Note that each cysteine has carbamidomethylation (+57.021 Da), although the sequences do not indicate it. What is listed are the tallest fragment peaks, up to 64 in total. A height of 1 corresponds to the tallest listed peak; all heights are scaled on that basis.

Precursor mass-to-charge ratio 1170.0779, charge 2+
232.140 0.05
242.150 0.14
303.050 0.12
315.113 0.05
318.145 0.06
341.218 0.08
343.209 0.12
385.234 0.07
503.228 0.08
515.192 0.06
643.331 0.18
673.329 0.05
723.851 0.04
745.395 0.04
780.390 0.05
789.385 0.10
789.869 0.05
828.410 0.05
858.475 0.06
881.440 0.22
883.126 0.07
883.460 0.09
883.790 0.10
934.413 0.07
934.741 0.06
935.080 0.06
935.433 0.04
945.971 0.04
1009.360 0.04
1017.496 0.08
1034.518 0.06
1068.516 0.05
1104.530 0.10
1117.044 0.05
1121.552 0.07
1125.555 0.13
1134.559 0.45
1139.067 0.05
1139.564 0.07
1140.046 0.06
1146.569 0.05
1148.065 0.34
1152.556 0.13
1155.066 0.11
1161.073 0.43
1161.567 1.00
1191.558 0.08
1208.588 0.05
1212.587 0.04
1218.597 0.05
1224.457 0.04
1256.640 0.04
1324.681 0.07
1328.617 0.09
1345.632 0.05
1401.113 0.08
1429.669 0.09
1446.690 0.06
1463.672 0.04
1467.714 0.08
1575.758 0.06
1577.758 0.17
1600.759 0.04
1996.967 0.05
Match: FSTIETTLTHSSPMSYGRPRA
Confidence: 0.99
Mods: none; Molecular formula: C101H159N29O33S; Theoretical neutral mass: 2338.1376 Da; Share of listed intensity explained: 45%; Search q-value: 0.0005; Species: Arabidopsis thaliana; Neutral mass: 2338.141 Da; Order not shown by the fragments: F1-I4, P13-R18, P19-R20
Peaks accounted for: 318.15 (b3-H2O); 343.21 (y3); 673.33 (y12++); 723.85 (y13++); 780.39 (b7); 881.44 (y16++); 945.97 (y17++); 1017.50 (y9-NH3); 1034.52 (y9); 1104.53 (y10-NH3); 1117.04 (b20-NH3++); 1121.55 (y10); 1125.56 (b20++); 1161.07 (parent-H2O++); 1161.57 (parent-NH3++); 1191.56 (y11-NH3); 1208.59 (y11); 1218.60 (b11); 1328.62 (y12-NH3); 1345.63 (y12); 1429.67 (y13-NH3); 1446.69 (y13); 1996.97 (b18)

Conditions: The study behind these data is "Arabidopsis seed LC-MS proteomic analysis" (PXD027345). Sample source (organism): Arabidopsis thaliana. Sample details: strain: Columbia-0; material: germinating seeds; genotype: wild type; extract: total protein, chloroform/methanol precipitation, tryptic digest. The digestion used trypsin. Fragmentation by HCD; spectra measured on Q Exactive HF.